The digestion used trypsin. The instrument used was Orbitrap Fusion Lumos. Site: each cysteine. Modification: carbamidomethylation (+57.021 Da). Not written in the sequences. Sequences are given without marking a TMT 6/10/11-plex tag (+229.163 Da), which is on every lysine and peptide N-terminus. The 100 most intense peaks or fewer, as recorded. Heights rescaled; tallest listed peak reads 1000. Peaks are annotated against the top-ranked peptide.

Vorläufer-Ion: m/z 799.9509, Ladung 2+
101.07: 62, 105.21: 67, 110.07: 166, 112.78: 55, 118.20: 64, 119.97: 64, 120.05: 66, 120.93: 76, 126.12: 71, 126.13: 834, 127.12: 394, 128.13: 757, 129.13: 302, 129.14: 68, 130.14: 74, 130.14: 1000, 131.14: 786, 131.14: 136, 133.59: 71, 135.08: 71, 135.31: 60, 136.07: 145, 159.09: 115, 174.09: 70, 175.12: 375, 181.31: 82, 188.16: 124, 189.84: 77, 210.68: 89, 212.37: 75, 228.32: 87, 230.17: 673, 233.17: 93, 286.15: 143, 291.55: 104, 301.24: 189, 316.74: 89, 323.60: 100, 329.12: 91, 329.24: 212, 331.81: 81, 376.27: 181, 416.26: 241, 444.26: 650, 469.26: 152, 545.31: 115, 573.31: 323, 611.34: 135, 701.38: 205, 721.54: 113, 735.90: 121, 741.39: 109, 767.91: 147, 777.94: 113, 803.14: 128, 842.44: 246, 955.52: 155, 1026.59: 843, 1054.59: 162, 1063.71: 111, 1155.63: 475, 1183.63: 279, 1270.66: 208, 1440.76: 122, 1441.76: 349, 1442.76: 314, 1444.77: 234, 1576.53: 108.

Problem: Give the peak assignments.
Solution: y1 +R (175.12), y3 +LQ (416.26), y9 (1026.59), y10 +E (1155.63), y11 +D (1270.66), b1 +V (329.24), b2 +D (444.26), b3 +E (573.31), b5 +PA (741.39), b6 +T (842.44), b7 +L (955.52), b8 +V (1054.59), b9 +E (1183.63), y2-NH3 (286.15), a1 (301.24), PATLVE internal (611.34), immonium Q (101.07), intact tag (230.17), tag reporter (126.12), tag reporter (126.13), tag reporter (127.12), tag reporter (128.13), tag reporter (129.13), tag reporter (129.14), tag reporter (130.14), tag reporter (130.14), tag reporter (131.14), tag reporter (131.14)

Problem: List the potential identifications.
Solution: {"VDEPATLVELQR": "almost certain"}

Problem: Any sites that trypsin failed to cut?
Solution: No missed cleavages.

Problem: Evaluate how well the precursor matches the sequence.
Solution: The expected m/z is 799.9512, making the error -0.4 ppm.

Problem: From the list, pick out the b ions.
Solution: b1, b2, b3, b5, b6, b7, b8 and b9.